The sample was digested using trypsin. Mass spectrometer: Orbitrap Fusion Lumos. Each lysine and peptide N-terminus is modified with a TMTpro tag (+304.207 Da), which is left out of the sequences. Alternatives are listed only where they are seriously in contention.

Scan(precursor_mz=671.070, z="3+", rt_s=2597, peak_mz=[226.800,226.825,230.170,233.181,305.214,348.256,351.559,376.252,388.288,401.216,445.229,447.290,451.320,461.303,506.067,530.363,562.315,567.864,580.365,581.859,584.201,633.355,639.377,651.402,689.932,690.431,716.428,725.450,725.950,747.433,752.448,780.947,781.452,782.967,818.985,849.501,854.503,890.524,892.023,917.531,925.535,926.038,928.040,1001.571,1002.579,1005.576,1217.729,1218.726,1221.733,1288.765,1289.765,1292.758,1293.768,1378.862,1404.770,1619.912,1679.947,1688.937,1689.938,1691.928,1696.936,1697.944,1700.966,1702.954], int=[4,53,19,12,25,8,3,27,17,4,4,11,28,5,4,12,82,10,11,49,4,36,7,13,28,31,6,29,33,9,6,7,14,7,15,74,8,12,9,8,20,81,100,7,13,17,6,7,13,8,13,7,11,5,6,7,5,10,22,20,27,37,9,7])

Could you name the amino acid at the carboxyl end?
Lysine (K).

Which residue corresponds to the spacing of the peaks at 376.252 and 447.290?
The separation is 71.038, consistent with alanine (A) at residue mass 71.037.

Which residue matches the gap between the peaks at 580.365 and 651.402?
Delta = 71.037; match: alanine (A) (residue mass 71.037).

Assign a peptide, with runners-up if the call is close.
1. AADAPKPTAEK - almost certain

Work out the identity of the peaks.
- b3, 562.315
- y5, 849.501
- b6^2, 581.859
- b4, 633.355
- y8^2 iso1, 725.950
- y7^2 iso1, 690.431
- y8^2, 725.450
- y7^2, 689.932
- y1, 451.320
- b1, 376.252
- intact tag, 305.214
- y3, 651.402
- b2, 447.290
- y2, 580.365
- a1, 348.256
- b10^2, 780.947
- y9^2, 782.967
- b9^2, 716.428
- y4, 752.448
- y7, 1378.862

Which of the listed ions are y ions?
y1, y2, y3, y4, y5, y7, y8 and y9.